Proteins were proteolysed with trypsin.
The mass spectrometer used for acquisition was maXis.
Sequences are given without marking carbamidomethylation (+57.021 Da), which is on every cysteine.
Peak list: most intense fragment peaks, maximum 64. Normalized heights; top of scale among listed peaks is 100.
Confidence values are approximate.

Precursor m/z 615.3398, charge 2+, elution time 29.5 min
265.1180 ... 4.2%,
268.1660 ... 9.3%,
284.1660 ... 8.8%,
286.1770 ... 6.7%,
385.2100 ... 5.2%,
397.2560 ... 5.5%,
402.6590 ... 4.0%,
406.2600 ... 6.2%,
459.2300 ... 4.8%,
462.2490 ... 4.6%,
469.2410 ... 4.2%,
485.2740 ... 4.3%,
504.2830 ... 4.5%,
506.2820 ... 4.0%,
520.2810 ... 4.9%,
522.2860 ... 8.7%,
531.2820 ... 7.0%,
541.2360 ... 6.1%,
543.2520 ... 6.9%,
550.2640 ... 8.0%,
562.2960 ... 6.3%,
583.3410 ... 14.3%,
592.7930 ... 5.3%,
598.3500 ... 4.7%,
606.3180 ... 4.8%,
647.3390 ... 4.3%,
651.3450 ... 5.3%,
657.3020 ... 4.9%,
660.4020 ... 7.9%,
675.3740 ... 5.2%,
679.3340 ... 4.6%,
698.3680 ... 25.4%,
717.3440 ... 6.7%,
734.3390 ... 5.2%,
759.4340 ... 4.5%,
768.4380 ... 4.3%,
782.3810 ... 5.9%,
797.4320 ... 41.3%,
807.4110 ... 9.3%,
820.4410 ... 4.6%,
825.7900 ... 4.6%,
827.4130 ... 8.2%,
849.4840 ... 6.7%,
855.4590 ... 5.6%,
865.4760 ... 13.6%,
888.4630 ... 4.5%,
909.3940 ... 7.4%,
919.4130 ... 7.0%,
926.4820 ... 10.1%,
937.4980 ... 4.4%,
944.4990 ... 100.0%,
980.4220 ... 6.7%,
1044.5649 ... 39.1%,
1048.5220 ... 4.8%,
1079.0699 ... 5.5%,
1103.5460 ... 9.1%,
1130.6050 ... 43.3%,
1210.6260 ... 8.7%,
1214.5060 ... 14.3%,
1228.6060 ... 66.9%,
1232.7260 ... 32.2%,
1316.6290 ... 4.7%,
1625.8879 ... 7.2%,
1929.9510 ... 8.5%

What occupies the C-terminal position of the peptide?
K, lysine.

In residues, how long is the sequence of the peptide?
10 residues in total.

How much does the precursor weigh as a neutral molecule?
1228.665 Da, the result of (m/z minus 1.00728) times 2.

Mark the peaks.
y3 (397.2560) | y4 (583.3410) | y5 (698.3680) | y6 (797.4320) | y7 (944.4990) | y8++ (522.2860) | y9 (1130.6050) | b3 (286.1770) | b6 (647.3390) | y7-H2O (926.4820) | b3-H2O (268.1660)

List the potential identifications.
VSVFVDWIHK
Assignment confidence: 99%

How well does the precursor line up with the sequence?
The calculated m/z equals 615.3375; accordingly, the error equals +3.7 ppm.

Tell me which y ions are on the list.
y3, y4, y5, y6, y7, y8 and y9.

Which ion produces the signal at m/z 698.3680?
You are looking at y5 at m/z 698.3680, which corresponds to the last 5 residues (DWIHK), charge 1+.